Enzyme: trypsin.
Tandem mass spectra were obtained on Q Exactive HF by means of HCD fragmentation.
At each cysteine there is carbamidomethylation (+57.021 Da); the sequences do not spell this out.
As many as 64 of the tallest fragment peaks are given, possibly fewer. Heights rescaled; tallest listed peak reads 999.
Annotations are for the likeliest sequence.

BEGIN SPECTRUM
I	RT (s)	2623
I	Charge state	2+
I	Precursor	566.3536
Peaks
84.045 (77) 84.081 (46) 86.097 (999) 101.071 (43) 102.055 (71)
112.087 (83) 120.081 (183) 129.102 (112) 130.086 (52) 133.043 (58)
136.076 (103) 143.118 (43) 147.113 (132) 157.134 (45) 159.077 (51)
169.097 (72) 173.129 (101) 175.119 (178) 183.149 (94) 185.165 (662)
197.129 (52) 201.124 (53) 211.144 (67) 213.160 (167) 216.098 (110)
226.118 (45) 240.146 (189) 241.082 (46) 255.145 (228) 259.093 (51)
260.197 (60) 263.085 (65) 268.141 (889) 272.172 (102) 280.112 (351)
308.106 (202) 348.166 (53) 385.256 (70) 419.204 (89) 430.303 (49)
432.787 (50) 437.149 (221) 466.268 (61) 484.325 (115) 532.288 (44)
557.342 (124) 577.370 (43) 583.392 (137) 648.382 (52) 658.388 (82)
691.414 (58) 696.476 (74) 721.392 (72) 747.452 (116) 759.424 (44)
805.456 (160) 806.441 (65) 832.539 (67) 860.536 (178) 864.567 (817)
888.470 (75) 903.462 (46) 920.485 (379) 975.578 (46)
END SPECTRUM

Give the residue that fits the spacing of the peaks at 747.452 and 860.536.
The gap equals 113.084 and corresponds to leucine or isoleucine (L/I), which has a residue mass of 113.084.

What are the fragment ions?
* 84.045 = a1
* 86.097 = imm. L/I
* 101.071 = imm. Q
* 112.087 = imm. R-NH3
* 169.097 = int. PA
* 175.119 = y1
* 183.149 = int. LP-CO
* 185.165 = int. LV-CO
* 211.144 = int. LP
* 213.160 = int. LV
* 240.146 = a2
* 255.145 = y2-NH3
* 268.141 = b2
* 272.172 = y2
* 348.166 = b3-NH3
* 385.256 = y3
* 419.204 = b4-NH3
* 432.787 = y8^2
* 484.325 = y4
* 532.288 = b5-NH3
* 583.392 = y5
* 648.382 = b6
* 696.476 = y6
* 747.452 = b7
* 832.539 = a8
* 860.536 = b8
* 864.567 = y8

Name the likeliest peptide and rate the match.
1) [Gln->pyro-Glu]-QRPALVVLPR	near certain

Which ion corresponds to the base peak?
m/z 86.097 is due to imm. L/I, that is, the immonium ion of leucine or isoleucine.

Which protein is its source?
Glycolate oxidase subunit GlcD (glcD, Q55124), residues 46 to 55.

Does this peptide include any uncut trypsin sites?
Missed cleavages: none.